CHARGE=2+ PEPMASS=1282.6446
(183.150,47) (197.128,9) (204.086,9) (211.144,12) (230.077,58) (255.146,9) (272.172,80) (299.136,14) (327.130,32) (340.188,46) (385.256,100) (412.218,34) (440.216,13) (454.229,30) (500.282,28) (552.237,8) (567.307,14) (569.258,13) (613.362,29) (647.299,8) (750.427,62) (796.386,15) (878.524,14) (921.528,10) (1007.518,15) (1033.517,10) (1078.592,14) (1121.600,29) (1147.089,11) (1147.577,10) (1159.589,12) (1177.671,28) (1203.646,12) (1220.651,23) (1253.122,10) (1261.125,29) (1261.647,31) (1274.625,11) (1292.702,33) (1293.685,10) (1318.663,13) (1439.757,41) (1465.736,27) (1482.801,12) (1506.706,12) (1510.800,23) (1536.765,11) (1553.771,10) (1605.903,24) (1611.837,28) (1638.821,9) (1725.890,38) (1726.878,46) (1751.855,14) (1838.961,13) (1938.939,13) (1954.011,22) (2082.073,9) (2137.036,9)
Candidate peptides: no confident match

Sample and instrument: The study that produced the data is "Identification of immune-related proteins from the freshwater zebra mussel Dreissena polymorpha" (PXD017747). Sample organism: Dreissena polymorpha. Protease used: trypsin. Spectrometer: Q Exactive HF.